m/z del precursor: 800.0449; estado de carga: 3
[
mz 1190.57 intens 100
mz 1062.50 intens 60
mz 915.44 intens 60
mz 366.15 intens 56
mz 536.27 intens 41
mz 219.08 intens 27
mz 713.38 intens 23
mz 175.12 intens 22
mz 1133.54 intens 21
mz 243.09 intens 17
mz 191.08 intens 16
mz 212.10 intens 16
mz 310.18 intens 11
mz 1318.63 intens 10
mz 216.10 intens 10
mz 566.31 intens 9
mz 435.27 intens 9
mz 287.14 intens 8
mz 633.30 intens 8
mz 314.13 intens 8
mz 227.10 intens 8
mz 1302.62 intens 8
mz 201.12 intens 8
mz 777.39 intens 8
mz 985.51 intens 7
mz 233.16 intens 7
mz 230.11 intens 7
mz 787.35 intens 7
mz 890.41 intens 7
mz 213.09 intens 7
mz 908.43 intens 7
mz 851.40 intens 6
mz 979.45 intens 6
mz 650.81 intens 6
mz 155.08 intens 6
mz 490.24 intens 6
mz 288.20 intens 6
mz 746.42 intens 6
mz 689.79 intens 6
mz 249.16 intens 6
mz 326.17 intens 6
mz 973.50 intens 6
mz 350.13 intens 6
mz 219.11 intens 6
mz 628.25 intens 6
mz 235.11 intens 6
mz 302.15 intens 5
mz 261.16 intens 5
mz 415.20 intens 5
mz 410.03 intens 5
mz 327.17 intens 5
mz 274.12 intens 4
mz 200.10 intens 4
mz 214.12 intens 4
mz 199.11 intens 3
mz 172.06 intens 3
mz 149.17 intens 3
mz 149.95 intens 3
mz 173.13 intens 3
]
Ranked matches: {"M(+15.99)AFLSN(+0.98)GIGATQGAFDSFMFLR": 0.95}
Formula: C108H160N26O32S2 | Monoisotopic mass: 2397.1133 Da | Precursor mass error: -0.2 ppm | Share of listed intensity explained: 71% | Bonds covered: 15 of 21 | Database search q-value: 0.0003 | Source protein: Cystathionine gamma-synthase (B9G79_00685, A0A1Z3ND33) | Neutral mass: 2397.113 Da | Order taken from the database: M1-A2, L4-I8, D16-S17
Fragment assignments:
y1 +R: 175.12
y2 +L: 288.20
y3 +F: 435.27
y4 +M: 566.31
y5 +F: 713.38
y7 +DS: 915.44
y8 +F: 1062.50
y9 +A: 1133.54
y10 +G: 1190.57
y11 +Q: 1318.63
b2 +M(+15.99)A: 219.08
b3 +F: 366.15
b8: 851.40
b9 +G: 908.43
b10 +A: 979.45
y11-H2O^2: 650.81
b2-CH4SO: 155.08
b3-CH4SO: 302.15
b9-H2O: 890.41
a2: 191.08
int. LS-CO: 173.13
int. LS: 201.12
int. TQ-H2O: 212.10
int. AF: 219.11
int. TQ: 230.11
int. FL-CO: 233.16
int. SF: 235.11
int. FL: 261.16
int. TQG: 287.14
int. FDS: 350.13

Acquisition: Proteins were subjected to digestion with trypsin. Fragmentation was carried out by HCD.